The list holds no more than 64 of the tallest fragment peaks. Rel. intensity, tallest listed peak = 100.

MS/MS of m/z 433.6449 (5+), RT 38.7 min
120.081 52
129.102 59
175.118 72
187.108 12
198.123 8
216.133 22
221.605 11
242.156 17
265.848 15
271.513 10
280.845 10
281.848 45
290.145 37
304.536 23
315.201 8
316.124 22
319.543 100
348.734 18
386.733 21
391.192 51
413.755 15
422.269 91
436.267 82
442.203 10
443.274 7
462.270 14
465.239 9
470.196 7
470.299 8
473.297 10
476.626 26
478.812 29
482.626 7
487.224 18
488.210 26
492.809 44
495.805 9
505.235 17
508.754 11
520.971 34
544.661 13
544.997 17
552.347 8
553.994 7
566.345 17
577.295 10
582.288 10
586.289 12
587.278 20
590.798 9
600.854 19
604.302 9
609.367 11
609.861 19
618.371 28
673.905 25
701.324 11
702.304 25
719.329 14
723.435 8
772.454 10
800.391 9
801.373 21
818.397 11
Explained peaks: y1 +R 175.12, y2 +D 290.15, y3 +T 391.19, y4 +N 505.24, y5 +V 604.30, y6 +D 719.33, y7 +V 818.40, y10++ +FSK 590.80, b6 772.45, b6++ 386.73, b7++ +V 436.27, b8++ +I 492.81, b9++ +F 566.35, b10++ +S 609.86, b11++ +K 673.91, b12++ +V 723.44, b12+++ 482.63, b13+++ +D 520.97, b14+++ +V 553.99, y4-H2O 487.22, y4-NH3 488.21, y5-H2O 586.29, y5-NH3 587.28, y6-H2O 701.32, y6-NH3 702.30, y7-H2O 800.39, y7-NH3 801.37, y8-NH3++ 465.24, y9-NH3++ 508.75, y10-NH3++ 582.29, b10-H2O++ 600.85, int SK-H2O 198.12, int SK 216.13, int SKV 315.20, int FSKV 462.27, Imm-F 120.08
Peptide matches: {"SRRKLMVIFSKVDVNTDR": "99%"}
Modifications: none; Theoretical neutral mass: 2163.1946 Da; Precursor error: -3.0 ppm; Organism: Homo sapiens; Order not fixed by the main ion series: S1-M6

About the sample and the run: Sample species: Homo sapiens. Digestion of the proteins employed trypsin. Precursor fragmentation: HCD.